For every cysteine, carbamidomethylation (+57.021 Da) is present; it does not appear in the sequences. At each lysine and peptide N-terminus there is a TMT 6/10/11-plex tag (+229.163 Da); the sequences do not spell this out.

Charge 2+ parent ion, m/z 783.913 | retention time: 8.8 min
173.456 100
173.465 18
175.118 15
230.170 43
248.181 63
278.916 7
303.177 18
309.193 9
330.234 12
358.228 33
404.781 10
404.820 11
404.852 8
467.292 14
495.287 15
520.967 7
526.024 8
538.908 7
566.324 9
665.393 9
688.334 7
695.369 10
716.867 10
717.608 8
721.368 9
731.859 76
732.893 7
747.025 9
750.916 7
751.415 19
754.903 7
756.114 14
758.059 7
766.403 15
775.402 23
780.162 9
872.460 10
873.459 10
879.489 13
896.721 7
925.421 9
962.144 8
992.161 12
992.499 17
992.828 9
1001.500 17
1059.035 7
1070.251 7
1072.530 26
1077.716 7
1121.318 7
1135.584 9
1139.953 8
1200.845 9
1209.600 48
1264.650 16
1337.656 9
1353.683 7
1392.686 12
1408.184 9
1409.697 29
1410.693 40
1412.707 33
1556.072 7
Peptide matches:
1) QHAEALQQEQR, probability 99%
Modifications: only the fixed ones
Bonds covered: 8 of 10
From protein: TRAF3-interacting protein 1 (TRAF3IP1, Q8TDR0)
Residues: 627-637
Neutral mass: 1565.811 Da
Peak assignments:
m/z 1209.600: y10
m/z 230.170: tag ion
m/z 358.228: b1
m/z 1072.530: y9
m/z 775.402: precursor-NH3 2+
m/z 303.177: y2
m/z 1001.500: y8
m/z 1264.650: b9
m/z 766.403: b5
m/z 495.287: b2
m/z 175.118: y1
m/z 467.292: a2
m/z 879.489: b6
m/z 1392.686: b10
m/z 330.234: a1
m/z 873.459: y7 13C
m/z 695.369: b4
m/z 872.460: y7
m/z 566.324: b3
m/z 688.334: y5

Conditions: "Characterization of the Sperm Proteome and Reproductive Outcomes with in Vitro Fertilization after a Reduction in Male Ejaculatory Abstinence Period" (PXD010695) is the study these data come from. The sample originates from Homo sapiens. Recorded for this sample: material: sperm from semen; clinical group: normal. Protein cleavage by trypsin. Mass spectrometer Orbitrap Fusion, fragmentation HCD.